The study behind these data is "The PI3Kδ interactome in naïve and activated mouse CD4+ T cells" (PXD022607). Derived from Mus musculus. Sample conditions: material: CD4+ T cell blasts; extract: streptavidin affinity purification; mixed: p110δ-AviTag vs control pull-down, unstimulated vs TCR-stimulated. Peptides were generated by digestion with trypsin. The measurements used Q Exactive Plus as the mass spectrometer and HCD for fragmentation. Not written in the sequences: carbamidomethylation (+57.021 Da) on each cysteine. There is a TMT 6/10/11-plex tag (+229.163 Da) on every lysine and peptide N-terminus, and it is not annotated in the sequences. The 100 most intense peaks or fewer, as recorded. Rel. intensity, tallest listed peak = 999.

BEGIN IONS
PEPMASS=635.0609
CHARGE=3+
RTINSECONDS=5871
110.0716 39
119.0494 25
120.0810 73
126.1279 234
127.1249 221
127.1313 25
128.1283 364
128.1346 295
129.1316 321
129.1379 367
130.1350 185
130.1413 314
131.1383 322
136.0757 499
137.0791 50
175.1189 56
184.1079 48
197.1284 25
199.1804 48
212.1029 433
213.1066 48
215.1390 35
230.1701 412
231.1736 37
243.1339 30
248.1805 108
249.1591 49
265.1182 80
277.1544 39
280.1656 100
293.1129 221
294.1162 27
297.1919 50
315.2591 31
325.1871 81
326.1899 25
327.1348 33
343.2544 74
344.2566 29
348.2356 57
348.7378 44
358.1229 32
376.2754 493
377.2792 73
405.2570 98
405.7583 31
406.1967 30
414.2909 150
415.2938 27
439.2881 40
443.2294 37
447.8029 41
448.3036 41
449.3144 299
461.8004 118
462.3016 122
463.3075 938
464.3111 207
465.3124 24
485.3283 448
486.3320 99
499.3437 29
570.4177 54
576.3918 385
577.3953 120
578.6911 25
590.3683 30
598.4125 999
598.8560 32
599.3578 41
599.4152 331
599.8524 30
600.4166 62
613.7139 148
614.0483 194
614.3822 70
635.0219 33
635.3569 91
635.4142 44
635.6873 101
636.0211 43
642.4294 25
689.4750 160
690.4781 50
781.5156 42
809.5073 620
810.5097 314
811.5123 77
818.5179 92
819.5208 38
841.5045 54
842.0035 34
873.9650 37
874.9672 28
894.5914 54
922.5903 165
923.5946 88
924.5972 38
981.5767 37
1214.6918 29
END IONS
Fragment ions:
| m/z | ion |
|---|---|
| 598.4125 | b4 |
| 463.3075 | y2 |
| 809.5073 | b6 |
| 136.0757 | imm. Y |
| 376.2754 | y1 |
| 485.3283 | b3 |
| 212.1029 | PN internal |
| 230.1701 | tag ion |
| 576.3918 | y3 |
| 129.1379 | reporter ion |
| 128.1283 | reporter ion |
| 599.4152 | b4 M+1 |
| 131.1383 | reporter ion |
| 129.1316 | reporter ion |
| 130.1413 | reporter ion |
| 810.5097 | b6 M+1 |
| 128.1346 | reporter ion |
| 126.1279 | reporter ion |
| 127.1249 | reporter ion |
| 293.1129 | YE internal |
| 464.3111 | y2 M+1 |
| 130.1350 | reporter ion |
| 922.5903 | b7 |
| 689.4750 | y4 |
| 414.2909 | b2 |
| 577.3953 | y3 M+1 |
| 486.3320 | b3 M+1 |
| 818.5179 | y5 |
| 923.5946 | b7 M+1 |
| 325.1871 | LPN internal |
| 265.1182 | YE-CO internal |
| 811.5123 | b6 M+2 |
| 343.2544 | b1 |
| 377.2792 | y1 M+1 |
| 600.4166 | b4 M+2 |
| 894.5914 | a7 |
| 570.4177 | a4 |
| 690.4781 | y4 M+1 |
| 137.0791 | imm. Y M+1 |
| 249.1591 | IY-CO internal |
| 213.1066 | PN internal M+1 |
| 184.1079 | PN-CO internal |
| 781.5156 | a6 |
| 277.1544 | IY internal |
| 924.5972 | b7 M+2 |
| 819.5208 | y5 M+1 |
| 231.1736 | tag ion M+1 |
| 981.5767 | y6 |
| 215.1390 | EL-CO internal |
| 315.2591 | a1 |
| 243.1339 | EL internal |
| 406.1967 | IYE internal |
| 1214.6918 | b9 |
| 344.2566 | b1 M+1 |
| 294.1162 | YE internal M+1 |
| 415.2938 | b2 M+1 |
| 127.1313 | reporter ion |
| 326.1899 | LPN internal M+1 |
| 465.3124 | y2 M+2 |
Match: LAALPNIYELISK
Certainty: 0.99
Formula: C84[13C]8H153N17[15N]2O23
Monoisotopic mass: 1902.1596 Da
Matched intensity: 81%
Cleavages seen: 11 of 12
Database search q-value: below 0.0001
Taxon: Mus musculus